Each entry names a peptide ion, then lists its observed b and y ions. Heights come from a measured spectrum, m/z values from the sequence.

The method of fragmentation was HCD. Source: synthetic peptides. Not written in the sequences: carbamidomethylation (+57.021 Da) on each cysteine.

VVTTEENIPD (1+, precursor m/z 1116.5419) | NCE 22
231.098,"1" [y2+]
300.192,"1" [b3+]
344.182,"1" [y3+]
401.239,"1" [b4+]
458.225,"1" [y4+]
530.282,"1" [b5+]
587.267,"3" [y5+]
659.325,"3" [b6+]
716.310,"1" [y6+]
773.368,"17" [b7+]
817.357,"1" [y7+]
886.452,"100" [b8+]
918.405,"1" [y8+]
983.504,"1" [b9+]

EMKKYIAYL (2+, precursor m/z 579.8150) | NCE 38
132.102,"60" [y1+]
261.090,"4" [b2+]
295.165,"100" [y2+]
366.202,"4" [y3+]
389.185,"6" [b3+]
517.280,"8" [b4+]
680.344,"26" [b5+]
770.445,"7" [y6+]
793.428,"10" [b6+]
864.465,"16" [b7+]
898.540,"7" [y7+]

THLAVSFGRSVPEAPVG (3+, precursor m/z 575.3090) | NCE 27
175.108,"2" [y2+]
239.114,"19" [b2+]
272.160,"44" [y3+]
343.198,"4" [y4+]
352.198,"13" [b3+]
423.235,"7" [b4+]
485.267,"3" [b9++]
522.303,"8" [b5+]
528.783,"4" [b10++]
578.317,"26" [b11++]
609.336,"2" [b6+]
626.844,"2" [b12++]
691.365,"54" [b13++]
726.883,"100" [b14++]
756.404,"1" [b7+]
775.410,"1" [b15++]
969.526,"1" [b9+]
1056.558,"1" [b10+]
1155.627,"19" [b11+]

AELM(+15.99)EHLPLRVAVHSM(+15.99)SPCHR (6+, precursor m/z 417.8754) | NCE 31
156.593,"11" [y2++]
175.119,"79" [y1+]
201.087,"38" [b2+]
285.134,"62" [y4++]
312.178,"70" [y2+]
328.650,"22" [y5++]
445.684,"36" [y7++]
472.209,"35" [y3+]
525.768,"11" [b9++]
554.949,"83" [y14+++]
569.261,"100" [y4+]
592.643,"32" [y15+++]
656.293,"53" [y5+]
831.919,"12" [y14++]

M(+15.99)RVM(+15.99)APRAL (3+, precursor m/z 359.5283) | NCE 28
132.102,"2" [y1+]
152.576,"1" [b2++]
202.110,"4" [b3++]
203.139,"1" [y2+]
228.650,"8" [y4++]
264.169,"1" [y5++]
275.627,"10" [b4++]
304.144,"6" [b2+]
311.146,"1" [b5++]
337.686,"1" [y6++]
359.240,"7" [y3+]
403.212,"31" [b3+]
437.723,"1" [b7++]
456.293,"100" [y4+]
465.271,"5" [y8++]
527.330,"31" [y5+]
550.248,"9" [b4+]
621.285,"1" [b5+]
674.365,"3" [y6+]
773.434,"1" [y7+]

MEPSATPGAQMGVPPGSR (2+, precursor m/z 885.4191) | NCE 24
175.119,"3" [y1+]
261.090,"7" [b2+]
513.278,"58" [y5+]
516.212,"4" [b5+]
577.293,"9" [y12++]
617.260,"23" [b6+]
627.817,"11" [y13++]
669.368,"7" [y7+]
755.378,"100" [y16++]
928.467,"5" [y9+]
1153.578,"76" [y12+]
1254.626,"17" [y13+]
1257.560,"16" [b13+]
1325.663,"4" [y14+]
1509.748,"7" [y16+]

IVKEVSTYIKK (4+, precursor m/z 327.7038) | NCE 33
147.113,"59" [y1+]
194.650,"2" [y3++]
213.160,"6" [b2+]
235.652,"5" [b4++]
275.208,"100" [y2+]
276.181,"6" [y4++]
326.705,"6" [y5++]
370.221,"8" [y6++]
388.292,"48" [y3+]
470.297,"5" [b4+]
548.324,"4" [y9++]
551.355,"44" [y4+]
652.403,"19" [y5+]
739.435,"34" [y6+]
838.503,"8" [y7+]
967.546,"6" [y8+]

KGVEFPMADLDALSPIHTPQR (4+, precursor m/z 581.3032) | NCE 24
175.119,"2" [y1+]
319.672,"2" [y5++]
329.682,"16" [b6++]
395.202,"3" [b7++]
400.230,"5" [y3+]
412.223,"2" [y11+++]
414.235,"6" [b4+]
424.741,"16" [y7++]
430.720,"7" [b8++]
449.917,"4" [y12+++]
468.257,"37" [y8++]
488.234,"10" [b9++]
501.278,"5" [y4+]
524.799,"32" [y9++]
544.776,"4" [b10++]
560.317,"43" [y10++]
561.303,"35" [b5+]
587.970,"7" [y16+++]
602.289,"4" [b11++]
617.831,"100" [y11++]
637.808,"3" [b12++]
638.337,"6" [y5+]
658.356,"4" [b6+]
674.373,"18" [y12++]
731.886,"28" [y13++]
767.405,"19" [y14++]
789.396,"25" [b7+]
832.925,"4" [y15++]
848.474,"12" [y7+]
860.433,"11" [b8+]
935.506,"8" [y8+]
975.460,"42" [b9+]
1088.544,"2" [b10+]
1203.571,"2" [b11+]
1274.609,"2" [b12+]
1387.693,"2" [b13+]

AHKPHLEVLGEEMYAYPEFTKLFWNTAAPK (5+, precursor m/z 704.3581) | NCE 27
147.113,"5" [y1+]
209.103,"10" [b2+]
244.166,"18" [y2+]
315.203,"5" [y3+]
337.198,"2" [b3+]
447.570,"2" [b12+++]
456.756,"1" [b8++]
487.287,"2" [y5+]
491.250,"2" [b13+++]
513.298,"6" [b9++]
541.809,"1" [b10++]
545.605,"4" [b14+++]
550.628,"44" [y14+++]
569.284,"3" [b15+++]
571.310,"2" [b5+]
588.332,"2" [y10++]
601.330,"5" [y6+]
604.982,"11" [y15+++]
606.330,"13" [b11++]
638.856,"3" [y11++]
670.852,"68" [b12++]
712.390,"9" [y12++]
736.372,"64" [b13++]
776.912,"6" [y13++]
787.410,"7" [y7+]
813.437,"2" [b7+]
817.903,"22" [b14++]
825.438,"100" [y14++]
853.422,"43" [b15++]
906.970,"16" [y15++]
934.478,"8" [y8+]
934.954,"8" [b16++]
942.488,"14" [y16++]
1024.020,"5" [y17++]
1047.562,"5" [y9+]

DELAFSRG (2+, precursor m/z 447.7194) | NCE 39
232.140,"4" [y2+]
233.624,"1" [y4++]
245.077,"80" [b2+]
319.172,"20" [y3+]
358.161,"6" [b3+]
429.198,"1" [b4+]
466.241,"60" [y4+]
537.278,"100" [y5+]
650.362,"47" [y6+]
779.405,"1" [y7+]

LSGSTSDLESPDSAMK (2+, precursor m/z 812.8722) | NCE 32
147.113,"35" [y1+]
201.123,"36" [b2+]
258.145,"12" [b3+]
278.153,"16" [y2+]
349.190,"9" [y3+]
436.222,"41" [y4+]
648.302,"100" [y6+]
735.334,"97" [y7+]
864.377,"71" [y8+]
977.442,"48" [b10+]
977.461,"48" [y9+]
1092.488,"57" [y10+]
1179.520,"74" [y11+]
1280.568,"30" [y12+]
1367.599,"10" [y13+]
1424.621,"17" [y14+]
1511.653,"9" [y15+]

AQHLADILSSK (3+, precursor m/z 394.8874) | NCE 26
147.113,"25" [y1+]
200.103,"1" [b2+]
217.634,"9" [y4++]
234.145,"28" [y2+]
274.176,"3" [y5++]
318.659,"17" [b6++]
321.177,"100" [y3+]
337.162,"25" [b3+]
434.261,"85" [y4+]
450.246,"17" [b4+]
492.280,"7" [y9++]
521.283,"12" [b5+]
547.345,"13" [y5+]
636.310,"97" [b6+]
662.372,"20" [y6+]
733.409,"7" [y7+]
749.394,"38" [b7+]
846.493,"2" [y8+]

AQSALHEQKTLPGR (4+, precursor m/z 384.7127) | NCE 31
165.100,"15" [y3++]
175.119,"20" [y1+]
200.103,"9" [b2+]
221.642,"2" [y4++]
232.140,"10" [y2+]
272.166,"1" [y5++]
287.135,"1" [b3+]
329.193,"100" [y3+]
336.214,"3" [y6++]
355.865,"2" [y9+++]
393.560,"3" [y10+++]
442.277,"22" [y4+]
446.249,"3" [y12+++]
464.764,"2" [y8++]
533.294,"20" [y9++]
543.325,"32" [y5+]
589.836,"6" [y10++]
625.354,"2" [y11++]
668.870,"2" [y12++]
671.420,"6" [y6+]
799.478,"5" [y7+]
928.521,"5" [y8+]

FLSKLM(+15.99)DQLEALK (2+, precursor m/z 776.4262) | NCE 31
147.113,"65" [y1+]
260.197,"37" [y2+]
261.160,"53" [b2+]
331.234,"40" [y3+]
348.192,"12" [b3+]
460.277,"20" [y4+]
476.287,"7" [b4+]
573.361,"11" [y5+]
589.371,"30" [b5+]
602.834,"33" [y10++]
611.313,"12" [b10++]
646.350,"100" [y11++]
701.419,"39" [y6+]
702.892,"12" [y12++]
736.406,"9" [b6+]
816.446,"34" [y7+]
851.433,"10" [b7+]
963.482,"47" [y8+]
1076.566,"62" [y9+]
1092.576,"10" [b9+]
1291.693,"29" [y11+]